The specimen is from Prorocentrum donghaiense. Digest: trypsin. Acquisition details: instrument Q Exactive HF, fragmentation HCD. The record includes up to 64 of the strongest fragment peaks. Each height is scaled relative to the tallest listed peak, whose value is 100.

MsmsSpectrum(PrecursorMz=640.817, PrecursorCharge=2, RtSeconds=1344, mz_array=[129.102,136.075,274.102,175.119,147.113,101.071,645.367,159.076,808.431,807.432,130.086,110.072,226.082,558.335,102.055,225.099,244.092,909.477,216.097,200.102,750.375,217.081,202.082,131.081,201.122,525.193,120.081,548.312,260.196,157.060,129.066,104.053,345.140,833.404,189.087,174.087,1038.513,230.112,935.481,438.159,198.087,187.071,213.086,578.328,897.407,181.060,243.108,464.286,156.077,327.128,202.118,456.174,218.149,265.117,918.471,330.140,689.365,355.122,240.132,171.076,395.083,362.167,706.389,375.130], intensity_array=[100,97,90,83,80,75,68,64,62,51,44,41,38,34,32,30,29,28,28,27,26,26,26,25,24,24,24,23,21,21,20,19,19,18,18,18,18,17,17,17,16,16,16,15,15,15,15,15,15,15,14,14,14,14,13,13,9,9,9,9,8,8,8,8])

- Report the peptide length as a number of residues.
  The peptide has 11 residues.

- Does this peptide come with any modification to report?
  Modifications to report: none.

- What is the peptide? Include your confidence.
  QNETYSGINVR (confidence 99%)

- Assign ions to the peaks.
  [(101.071, "a1"), (102.055, "imm. E"), (136.075, "imm. Y"), (175.119, "y1"), (225.099, "b2-H2O"), (226.082, "b2-NH3"), (243.108, "b2"), (327.128, "internal NET-H2O"), (345.140, "internal NET"), (355.122, "b3-NH3"), (456.174, "b4-NH3"), (558.335, "y5"), (645.367, "y6"), (808.431, "y7"), (909.477, "y8"), (1038.513, "y9")]

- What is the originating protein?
  Vacuolar protein sorting-associated protein 26 (PCOR1329_LOCUS36353, A0ABN9T7I5, Prorocentrum cordatum), residues 115 to 125.

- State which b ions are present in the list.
  b2.

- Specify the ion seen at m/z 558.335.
  mz=558.335; ion=y5; description=the last 5 residues (GINVR), charge 1+

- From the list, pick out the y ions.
  y1, y5, y6, y7, y8 and y9.